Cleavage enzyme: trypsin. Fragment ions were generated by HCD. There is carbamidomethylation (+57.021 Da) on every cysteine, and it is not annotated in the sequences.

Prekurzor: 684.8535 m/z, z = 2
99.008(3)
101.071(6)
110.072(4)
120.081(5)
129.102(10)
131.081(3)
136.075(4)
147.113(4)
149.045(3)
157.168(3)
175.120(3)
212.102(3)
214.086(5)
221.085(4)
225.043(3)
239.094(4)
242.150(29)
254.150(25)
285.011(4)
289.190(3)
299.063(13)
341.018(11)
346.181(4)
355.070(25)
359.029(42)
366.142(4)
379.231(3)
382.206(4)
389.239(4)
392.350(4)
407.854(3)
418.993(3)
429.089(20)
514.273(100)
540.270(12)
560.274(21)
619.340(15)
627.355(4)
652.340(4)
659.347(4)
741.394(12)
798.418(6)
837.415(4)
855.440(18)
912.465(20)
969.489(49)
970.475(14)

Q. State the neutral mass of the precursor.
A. (m/z − 1.00728) × 2 = 1367.692 Da.

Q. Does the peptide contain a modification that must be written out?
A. No, nothing to report.

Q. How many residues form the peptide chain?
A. It contains 17 residues.

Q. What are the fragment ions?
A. 175.12 -> y1 +R, 346.18 -> y4 +GGG, 514.27 -> y6 +PA, 627.36 -> y7 +I, 741.39 -> y9 +GG, 798.42 -> y10 +G, 912.47 -> y12 +GG, 969.49 -> y13 +G, 855.44 -> b11, 254.15 -> b3-H2O, 382.21 -> b4-H2O, 837.42 -> b11-H2O, 131.08 -> a2, 242.15 -> internal LQ, 101.07 -> immonium Q

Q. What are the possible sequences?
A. GTLQGGGGGGIPAGGGR (confidence 99%)

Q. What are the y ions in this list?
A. y1, y4, y6, y7, y9, y10, y12 and y13.

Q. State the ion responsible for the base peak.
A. That's y6 at m/z 514.273, in other words the last 6 residues (PAGGGR), charge 1+.